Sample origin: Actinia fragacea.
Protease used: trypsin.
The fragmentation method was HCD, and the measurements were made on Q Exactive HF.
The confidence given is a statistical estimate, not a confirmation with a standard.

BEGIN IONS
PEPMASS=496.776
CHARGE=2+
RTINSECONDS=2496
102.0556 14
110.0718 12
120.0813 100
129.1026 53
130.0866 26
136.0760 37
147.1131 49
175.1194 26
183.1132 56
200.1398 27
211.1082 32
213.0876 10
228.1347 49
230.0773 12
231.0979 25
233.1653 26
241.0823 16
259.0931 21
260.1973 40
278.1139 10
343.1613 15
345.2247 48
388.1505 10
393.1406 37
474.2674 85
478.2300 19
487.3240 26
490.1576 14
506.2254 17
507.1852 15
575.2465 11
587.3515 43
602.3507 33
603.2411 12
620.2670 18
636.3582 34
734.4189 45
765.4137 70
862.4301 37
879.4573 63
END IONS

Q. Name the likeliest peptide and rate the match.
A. LNYDNLLK 0.99

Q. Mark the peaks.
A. 147.1131 (y1 +K), 260.1973 (y2 +L), 487.3240 (y4 +NL), 602.3507 (y5 +D), 765.4137 (y6 +Y), 879.4573 (y7 +N), 228.1347 (b2 +LN), 506.2254 (b4 +YD), 620.2670 (b5 +N), 129.1026 (y1-H2O), 130.0866 (y1-NH3), 862.4301 (y7-NH3), 211.1082 (b2-NH3), 603.2411 (b5-NH3), 200.1398 (a2), 478.2300 (a4), 230.0773 (internal-DN), 278.1139 (internal-NY), 343.1613 (internal-DNL), 393.1406 (internal-NYD), 507.1852 (internal-NYDN), 136.0760 (imm. Y)